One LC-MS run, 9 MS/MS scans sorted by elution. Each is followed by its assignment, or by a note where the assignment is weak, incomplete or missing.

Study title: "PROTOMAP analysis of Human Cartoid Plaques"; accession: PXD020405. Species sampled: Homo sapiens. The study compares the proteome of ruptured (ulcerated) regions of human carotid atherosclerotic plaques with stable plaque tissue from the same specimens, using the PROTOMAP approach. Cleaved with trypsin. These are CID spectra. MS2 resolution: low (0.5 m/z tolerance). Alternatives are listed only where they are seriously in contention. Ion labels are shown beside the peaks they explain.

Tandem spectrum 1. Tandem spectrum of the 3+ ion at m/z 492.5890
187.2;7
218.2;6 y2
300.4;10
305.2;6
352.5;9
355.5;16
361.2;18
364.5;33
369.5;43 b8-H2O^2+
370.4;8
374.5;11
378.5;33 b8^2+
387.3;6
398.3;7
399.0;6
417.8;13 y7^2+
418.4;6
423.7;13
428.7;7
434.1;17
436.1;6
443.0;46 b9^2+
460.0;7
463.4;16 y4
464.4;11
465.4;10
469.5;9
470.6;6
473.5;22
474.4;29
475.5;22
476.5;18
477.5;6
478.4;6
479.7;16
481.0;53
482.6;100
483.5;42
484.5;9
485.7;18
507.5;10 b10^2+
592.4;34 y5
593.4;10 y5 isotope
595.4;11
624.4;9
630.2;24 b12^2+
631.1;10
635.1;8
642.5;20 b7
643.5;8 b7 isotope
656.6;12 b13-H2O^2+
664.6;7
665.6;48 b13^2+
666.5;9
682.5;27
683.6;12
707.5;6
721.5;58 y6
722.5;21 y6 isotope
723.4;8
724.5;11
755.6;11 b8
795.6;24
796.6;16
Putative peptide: KQLGAGSIEEC[Propionamide]AAK (confidence 60%)

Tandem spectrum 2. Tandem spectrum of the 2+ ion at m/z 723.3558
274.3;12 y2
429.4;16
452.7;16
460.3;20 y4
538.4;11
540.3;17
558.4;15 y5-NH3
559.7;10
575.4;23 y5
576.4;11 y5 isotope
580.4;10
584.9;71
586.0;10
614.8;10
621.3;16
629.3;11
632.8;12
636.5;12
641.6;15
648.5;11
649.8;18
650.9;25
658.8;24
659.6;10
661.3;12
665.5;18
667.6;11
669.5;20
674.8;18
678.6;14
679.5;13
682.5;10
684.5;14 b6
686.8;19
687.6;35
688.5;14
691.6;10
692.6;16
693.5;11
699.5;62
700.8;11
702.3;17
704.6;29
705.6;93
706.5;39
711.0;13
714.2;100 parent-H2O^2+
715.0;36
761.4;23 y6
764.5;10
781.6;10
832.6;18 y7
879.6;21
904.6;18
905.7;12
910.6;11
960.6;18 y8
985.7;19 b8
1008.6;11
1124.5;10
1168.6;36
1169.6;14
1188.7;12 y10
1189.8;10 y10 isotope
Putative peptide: KQEVQAWDGEVR as its M+1 isotope (confidence 45%); or KQ[Deamidated]EVQAWDGEVR (confidence 40%)
The 1 Da shift has two readings: isotope or deamidation.

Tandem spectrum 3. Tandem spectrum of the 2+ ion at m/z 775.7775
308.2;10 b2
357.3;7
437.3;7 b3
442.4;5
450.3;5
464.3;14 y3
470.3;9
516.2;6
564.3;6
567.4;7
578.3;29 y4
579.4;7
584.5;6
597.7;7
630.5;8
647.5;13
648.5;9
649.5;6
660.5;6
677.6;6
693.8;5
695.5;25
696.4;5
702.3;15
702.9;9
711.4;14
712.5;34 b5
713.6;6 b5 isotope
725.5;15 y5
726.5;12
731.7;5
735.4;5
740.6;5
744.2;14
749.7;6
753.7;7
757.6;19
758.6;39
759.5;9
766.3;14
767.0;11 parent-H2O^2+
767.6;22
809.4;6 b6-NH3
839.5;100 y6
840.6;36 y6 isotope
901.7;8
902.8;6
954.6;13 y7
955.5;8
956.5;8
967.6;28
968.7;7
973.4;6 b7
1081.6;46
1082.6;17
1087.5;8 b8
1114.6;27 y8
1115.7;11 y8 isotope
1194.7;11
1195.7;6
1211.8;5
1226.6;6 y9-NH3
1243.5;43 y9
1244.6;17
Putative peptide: FC[Carbamidomethyl]EC[Carbamidomethyl]DNFNC[Propionamide]DR (confidence 70%)

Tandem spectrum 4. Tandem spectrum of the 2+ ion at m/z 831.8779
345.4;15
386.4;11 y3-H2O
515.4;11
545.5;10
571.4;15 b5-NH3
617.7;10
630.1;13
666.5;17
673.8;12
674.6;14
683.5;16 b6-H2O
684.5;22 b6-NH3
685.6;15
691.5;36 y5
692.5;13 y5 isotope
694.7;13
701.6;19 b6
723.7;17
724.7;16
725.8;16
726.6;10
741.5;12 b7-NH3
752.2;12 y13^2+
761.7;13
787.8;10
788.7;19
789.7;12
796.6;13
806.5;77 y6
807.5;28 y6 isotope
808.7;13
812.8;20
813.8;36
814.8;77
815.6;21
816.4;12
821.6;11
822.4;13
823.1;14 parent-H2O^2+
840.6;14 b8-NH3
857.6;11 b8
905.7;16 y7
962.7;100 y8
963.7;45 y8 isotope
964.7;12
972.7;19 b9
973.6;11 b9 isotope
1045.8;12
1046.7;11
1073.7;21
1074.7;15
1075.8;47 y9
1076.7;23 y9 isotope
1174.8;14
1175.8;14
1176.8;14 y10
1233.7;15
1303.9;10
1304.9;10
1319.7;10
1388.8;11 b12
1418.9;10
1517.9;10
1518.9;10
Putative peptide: C[Carbamidomethyl]PDNTLGVDC[Propionamide]IEQK (confidence 75%)

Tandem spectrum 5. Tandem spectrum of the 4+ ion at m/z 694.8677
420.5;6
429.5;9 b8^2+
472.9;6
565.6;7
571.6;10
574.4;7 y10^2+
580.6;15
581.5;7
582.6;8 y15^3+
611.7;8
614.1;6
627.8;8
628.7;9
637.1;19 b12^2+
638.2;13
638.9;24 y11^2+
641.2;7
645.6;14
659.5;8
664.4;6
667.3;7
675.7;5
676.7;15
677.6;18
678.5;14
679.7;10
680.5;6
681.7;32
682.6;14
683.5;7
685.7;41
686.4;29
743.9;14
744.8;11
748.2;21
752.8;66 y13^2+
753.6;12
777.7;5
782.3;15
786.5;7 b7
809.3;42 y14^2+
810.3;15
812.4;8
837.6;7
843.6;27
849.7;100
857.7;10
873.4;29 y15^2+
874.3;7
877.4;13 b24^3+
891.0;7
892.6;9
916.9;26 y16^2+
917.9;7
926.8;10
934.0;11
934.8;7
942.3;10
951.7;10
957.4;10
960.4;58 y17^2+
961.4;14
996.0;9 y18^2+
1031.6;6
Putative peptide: TEDKLQAASSQLQVEQNKVTTVTEK as its M+1 isotope (confidence 45%); or TEDKLQAASSQLQ[Deamidated]VEQNKVTTVTEK (confidence 25%); or TEDKLQAASSQLQVEQN[Deamidated]KVTTVTEK (confidence 15%); or TEDKLQAASSQ[Deamidated]LQVEQNKVTTVTEK (confidence 10%)
The 1 Da shift has two readings: isotope or deamidation.

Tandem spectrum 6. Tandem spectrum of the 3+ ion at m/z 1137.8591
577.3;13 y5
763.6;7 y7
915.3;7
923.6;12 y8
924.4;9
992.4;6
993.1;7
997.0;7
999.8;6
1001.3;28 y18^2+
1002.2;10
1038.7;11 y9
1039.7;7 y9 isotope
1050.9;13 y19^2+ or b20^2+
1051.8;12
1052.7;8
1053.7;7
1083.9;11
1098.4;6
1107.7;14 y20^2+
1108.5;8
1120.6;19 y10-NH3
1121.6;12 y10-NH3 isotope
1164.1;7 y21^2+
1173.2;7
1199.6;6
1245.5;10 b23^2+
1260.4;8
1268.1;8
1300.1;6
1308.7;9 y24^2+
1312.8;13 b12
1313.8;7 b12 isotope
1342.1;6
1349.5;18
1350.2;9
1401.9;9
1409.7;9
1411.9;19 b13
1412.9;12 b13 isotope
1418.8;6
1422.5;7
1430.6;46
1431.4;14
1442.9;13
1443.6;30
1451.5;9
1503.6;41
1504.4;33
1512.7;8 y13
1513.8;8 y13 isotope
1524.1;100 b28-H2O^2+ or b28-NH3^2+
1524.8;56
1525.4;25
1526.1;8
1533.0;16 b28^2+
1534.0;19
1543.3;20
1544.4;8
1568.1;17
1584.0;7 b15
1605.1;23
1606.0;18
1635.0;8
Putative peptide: ISKPQELSSDLNVGDTSQNSC[Propionamide]VDC[Carbamidomethyl]SVTQSNK (confidence 35%)

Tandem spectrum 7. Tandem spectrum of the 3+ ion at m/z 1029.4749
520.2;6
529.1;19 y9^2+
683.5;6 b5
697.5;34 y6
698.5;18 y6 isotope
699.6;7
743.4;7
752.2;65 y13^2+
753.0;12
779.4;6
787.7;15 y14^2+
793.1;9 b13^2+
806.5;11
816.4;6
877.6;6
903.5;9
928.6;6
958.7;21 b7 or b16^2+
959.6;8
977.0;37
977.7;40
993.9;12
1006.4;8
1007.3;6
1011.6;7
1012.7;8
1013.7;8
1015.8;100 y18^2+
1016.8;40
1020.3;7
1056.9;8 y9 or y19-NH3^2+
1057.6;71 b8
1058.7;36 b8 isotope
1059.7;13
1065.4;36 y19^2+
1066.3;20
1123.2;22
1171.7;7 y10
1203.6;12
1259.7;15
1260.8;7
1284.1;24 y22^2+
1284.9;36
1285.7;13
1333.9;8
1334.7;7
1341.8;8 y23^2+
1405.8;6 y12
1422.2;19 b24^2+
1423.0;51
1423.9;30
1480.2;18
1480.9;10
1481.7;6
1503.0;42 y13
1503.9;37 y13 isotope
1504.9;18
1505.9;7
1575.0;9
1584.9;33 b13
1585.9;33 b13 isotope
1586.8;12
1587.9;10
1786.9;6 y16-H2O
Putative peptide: KLYDYC[Carbamidomethyl]DVPQC[Carbamidomethyl]AAPSFDC[Propionamide]GKPQVEPK (confidence 70%)

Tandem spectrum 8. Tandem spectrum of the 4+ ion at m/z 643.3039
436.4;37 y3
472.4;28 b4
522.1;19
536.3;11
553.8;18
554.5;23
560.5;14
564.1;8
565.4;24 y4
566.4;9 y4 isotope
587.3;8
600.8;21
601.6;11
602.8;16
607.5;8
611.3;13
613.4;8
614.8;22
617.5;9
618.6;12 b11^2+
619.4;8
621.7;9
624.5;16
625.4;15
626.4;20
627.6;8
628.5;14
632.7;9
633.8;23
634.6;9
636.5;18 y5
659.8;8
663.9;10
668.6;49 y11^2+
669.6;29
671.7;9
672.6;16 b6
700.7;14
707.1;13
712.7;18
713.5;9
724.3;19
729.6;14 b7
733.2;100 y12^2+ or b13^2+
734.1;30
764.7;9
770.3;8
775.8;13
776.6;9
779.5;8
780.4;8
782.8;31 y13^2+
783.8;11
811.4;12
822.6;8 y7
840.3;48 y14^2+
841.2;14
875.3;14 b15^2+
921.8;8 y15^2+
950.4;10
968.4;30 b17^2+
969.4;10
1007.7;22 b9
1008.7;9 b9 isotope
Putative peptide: AC[Propionamide]LISLGYDVENDRQGEAEFNR (confidence 65%)

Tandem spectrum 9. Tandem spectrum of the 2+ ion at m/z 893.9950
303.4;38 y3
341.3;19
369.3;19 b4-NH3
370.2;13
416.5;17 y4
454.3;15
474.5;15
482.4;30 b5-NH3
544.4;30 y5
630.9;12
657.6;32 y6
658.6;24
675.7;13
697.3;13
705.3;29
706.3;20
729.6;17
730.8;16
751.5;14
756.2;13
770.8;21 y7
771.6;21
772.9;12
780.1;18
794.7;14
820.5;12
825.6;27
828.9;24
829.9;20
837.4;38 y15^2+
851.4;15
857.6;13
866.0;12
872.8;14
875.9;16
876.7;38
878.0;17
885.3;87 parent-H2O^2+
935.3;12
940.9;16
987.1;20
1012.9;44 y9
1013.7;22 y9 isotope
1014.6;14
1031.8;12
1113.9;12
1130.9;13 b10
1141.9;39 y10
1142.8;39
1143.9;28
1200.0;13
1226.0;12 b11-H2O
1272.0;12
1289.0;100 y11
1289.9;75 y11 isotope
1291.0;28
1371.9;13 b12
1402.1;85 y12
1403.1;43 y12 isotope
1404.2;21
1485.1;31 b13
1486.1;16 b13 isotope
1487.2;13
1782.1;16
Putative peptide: NN[Deamidated]GVLFENQLLQIGVK (confidence 55%); or NNGVLFEN[Deamidated]QLLQIGVK (confidence 30%); or NNGVLFENQ[Deamidated]LLQIGVK (confidence 5%)
The fragments leave the site open.